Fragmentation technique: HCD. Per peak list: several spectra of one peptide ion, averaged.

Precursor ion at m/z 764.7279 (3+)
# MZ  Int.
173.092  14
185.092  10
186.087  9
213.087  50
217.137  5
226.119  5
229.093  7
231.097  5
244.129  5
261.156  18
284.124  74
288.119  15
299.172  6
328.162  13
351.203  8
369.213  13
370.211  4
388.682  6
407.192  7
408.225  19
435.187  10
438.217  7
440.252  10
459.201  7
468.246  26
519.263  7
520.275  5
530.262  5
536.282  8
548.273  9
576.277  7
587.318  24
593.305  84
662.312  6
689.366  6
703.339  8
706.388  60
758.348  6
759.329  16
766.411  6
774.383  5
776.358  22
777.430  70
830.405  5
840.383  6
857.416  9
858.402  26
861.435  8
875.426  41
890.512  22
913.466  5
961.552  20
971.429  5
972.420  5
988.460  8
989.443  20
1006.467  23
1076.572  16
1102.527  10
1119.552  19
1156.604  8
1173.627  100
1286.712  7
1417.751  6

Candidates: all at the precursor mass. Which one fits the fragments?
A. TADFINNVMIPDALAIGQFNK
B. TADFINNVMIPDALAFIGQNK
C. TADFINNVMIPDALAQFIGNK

(A)
How many b and y ions does each candidate match? 22 for A, 19 for B and 19 for C.

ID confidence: 0.99
Ion assignments: 173.09 b2 | 185.09 internal-PD-CO | 186.09 internal-GQ | 213.09 internal-PD | 229.09 internal-NN | 244.13 y2-NH3 | 261.16 y2 | 284.12 internal-PDA | 288.12 b3 | 299.17 internal-IGQ | 328.16 internal-NNV | 370.21 internal-AIGQ | 407.19 a4 | 408.23 y3 | 435.19 b4 | 459.20 internal-NNVM | 468.25 internal-PDALA | 519.26 y4-NH3 | 520.28 a5 | 530.26 b5-H2O | 536.28 y4 | 548.27 b5 | 576.28 y5-NH3 | 587.32 y11++ | 593.31 y5 | 662.31 b6 | 689.37 y6-NH3 | 706.39 y6 | 758.35 b7-H2O | 759.33 b7-NH3 | 776.36 b7 | 777.43 y7 | 857.42 b8-H2O | 858.40 b8-NH3 | 875.43 b8 | 890.51 y8 | 961.55 y9 | 988.46 b9-H2O | 989.44 b9-NH3 | 1006.47 b9 | 1076.57 y10 | 1102.53 b10-NH3 | 1119.55 b10 | 1156.60 y11-NH3 | 1173.63 y11 | 1286.71 y12 | 1417.75 y13